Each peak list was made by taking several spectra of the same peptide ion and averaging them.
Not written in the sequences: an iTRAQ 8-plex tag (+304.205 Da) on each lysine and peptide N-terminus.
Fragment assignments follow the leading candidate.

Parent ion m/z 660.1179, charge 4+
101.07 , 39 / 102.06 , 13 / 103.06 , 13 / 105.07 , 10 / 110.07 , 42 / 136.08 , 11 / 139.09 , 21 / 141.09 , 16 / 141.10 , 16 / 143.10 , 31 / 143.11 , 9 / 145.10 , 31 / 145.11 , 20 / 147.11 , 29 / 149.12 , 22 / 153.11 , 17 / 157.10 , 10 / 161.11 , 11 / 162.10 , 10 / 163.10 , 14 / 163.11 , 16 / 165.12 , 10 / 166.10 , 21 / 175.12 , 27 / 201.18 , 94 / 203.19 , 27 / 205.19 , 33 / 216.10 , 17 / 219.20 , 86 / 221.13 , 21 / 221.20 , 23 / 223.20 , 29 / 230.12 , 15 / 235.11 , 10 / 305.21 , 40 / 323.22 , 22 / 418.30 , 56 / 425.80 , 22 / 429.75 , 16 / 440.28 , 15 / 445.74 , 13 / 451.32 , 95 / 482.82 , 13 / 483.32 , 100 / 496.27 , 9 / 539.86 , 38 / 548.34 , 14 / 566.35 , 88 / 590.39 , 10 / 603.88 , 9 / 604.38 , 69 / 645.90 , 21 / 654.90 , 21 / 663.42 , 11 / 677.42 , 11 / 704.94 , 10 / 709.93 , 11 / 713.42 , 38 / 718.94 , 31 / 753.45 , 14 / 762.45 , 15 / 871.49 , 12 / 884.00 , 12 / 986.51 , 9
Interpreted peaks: {"101.07": "imm(Q)", "102.06": "imm(E)", "216.10": "int(QS)", "230.12": "int(TQ)", "305.21": "whole tag", "418.30": "b1", "425.80": "b2++", "451.32": "y1", "483.32": "b3++", "539.86": "b4++", "548.34": "y2-H2O", "566.35": "y2", "604.38": "b5++", "645.90": "b6-H2O++", "654.90": "b6++", "709.93": "b7-H2O++", "713.42": "y3", "718.94": "b7++", "753.45": "b8-H2O++", "762.45": "b8++", "871.49": "y5", "884.00": "b10++", "986.51": "y6"}
Best candidate: LKDLETQSQDGTFDK - 99%
Chemical formula: C94[13C]21H189N28[15N]3O38
Calculated monoisotopic mass: 2636.4425 Da
Protein: Small ribosomal subunit protein uS2 (rpsB, P0A7V0)
Species: Escherichia coli
Order not shown by the fragments: G11-T12

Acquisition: This sample is of Escherichia coli origin. Ions fragmented via HCD.